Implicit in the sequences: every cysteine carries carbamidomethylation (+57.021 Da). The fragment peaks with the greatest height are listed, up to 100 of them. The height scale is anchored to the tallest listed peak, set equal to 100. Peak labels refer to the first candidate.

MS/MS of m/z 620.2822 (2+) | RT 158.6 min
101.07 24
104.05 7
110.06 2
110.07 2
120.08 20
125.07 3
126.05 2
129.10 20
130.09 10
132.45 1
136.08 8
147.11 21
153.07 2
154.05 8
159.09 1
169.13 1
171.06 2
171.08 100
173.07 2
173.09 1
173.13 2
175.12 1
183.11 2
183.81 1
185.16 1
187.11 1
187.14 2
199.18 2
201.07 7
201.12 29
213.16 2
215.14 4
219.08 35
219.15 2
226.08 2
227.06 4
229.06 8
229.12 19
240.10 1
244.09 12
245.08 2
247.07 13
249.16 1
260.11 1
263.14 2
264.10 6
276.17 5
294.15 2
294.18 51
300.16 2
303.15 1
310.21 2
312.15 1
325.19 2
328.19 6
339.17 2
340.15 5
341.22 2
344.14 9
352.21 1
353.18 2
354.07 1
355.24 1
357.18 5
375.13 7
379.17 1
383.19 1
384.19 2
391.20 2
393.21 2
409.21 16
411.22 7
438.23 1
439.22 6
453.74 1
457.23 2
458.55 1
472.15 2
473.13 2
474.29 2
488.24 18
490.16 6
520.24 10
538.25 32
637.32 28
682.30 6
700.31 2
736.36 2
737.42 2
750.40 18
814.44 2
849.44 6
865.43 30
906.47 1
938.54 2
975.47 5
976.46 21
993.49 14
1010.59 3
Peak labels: 147.11 = y1, 294.18 = y2, 409.21 = y3, 538.25 = y4, 637.32 = y5, 750.40 = y6, 865.43 = y7, 375.13 = b3, 490.16 = b4, 129.10 = y1-H2O, 130.09 = y1-NH3, 276.17 = y2-H2O, 391.20 = y3-H2O, 520.24 = y4-H2O, 976.46 = y8-H2O, 229.06 = b2-NH3, 472.15 = b4-H2O, 473.13 = b4-NH3, 328.19 = int. DLV, 344.14 = int. VED, 457.23 = int. EDLV, 104.05 = imm. M, 120.08 = imm. F
Best match: NMEDLVEDFK
Match confidence: 99%
Modified residues: none
Theoretical neutral mass: 1238.5489 Da
Bonds covered: 7 of 9
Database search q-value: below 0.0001
Protein: Keratin, type II cytoskeletal 3 (KRT3, P12035)
Organism: Homo sapiens

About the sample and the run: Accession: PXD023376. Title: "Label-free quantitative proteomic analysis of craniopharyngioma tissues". Sample species: Homo sapiens. The sample: material: tumor tissue; clinical group: papillary craniopharyngioma. The digesting enzyme was trypsin. Mass spectrometer Q Exactive Plus, fragmentation HCD.